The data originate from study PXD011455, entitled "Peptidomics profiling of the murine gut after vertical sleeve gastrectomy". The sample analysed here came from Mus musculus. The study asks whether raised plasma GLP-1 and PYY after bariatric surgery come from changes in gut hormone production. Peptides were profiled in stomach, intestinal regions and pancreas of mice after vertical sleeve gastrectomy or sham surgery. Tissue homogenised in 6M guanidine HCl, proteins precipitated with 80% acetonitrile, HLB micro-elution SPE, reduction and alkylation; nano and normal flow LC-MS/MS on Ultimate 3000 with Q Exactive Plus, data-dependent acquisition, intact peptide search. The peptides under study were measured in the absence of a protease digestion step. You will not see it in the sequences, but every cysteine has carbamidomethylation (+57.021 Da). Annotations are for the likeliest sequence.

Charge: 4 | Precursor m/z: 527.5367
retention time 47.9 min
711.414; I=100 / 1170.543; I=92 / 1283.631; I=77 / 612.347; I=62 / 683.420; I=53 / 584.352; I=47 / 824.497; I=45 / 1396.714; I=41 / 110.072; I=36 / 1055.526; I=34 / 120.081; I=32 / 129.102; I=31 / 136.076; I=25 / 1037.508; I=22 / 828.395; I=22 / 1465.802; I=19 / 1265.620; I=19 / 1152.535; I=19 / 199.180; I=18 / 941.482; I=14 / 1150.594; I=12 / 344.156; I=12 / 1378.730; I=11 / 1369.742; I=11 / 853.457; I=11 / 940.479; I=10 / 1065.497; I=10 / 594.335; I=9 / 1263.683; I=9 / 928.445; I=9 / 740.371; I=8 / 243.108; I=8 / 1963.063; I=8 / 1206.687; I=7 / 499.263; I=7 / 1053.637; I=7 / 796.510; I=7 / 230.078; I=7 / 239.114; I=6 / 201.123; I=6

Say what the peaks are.
ion	m/z
y2+ +HS	243.108
y3+ +T	344.156
y7+	828.395
y8+ +L	941.482
y9+ +N	1055.526
y10+ +D	1170.543
y11+ +L	1283.631
y12+ +L	1396.714
y17+	1963.063
b5+	499.263
b6+ +L	612.347
b7+ +V	711.414
b8+ +L	824.497
y9-H2O+	1037.508
y10-H2O+	1152.535
y11-H2O+	1265.620
b6-H2O+	594.335
a6+	584.352
a7+	683.420
int DN	230.078
int TH	239.114
imm. H	110.072

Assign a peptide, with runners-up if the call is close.
SGPRTLVLLDNLNVRDTHS
Confidence in the match: secure
Other contenders: none

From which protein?
Dolichyl-diphosphooligosaccharide--protein glycosyltransferase 48 kDa subunit (Ddost, O54734), residues 28 to 46.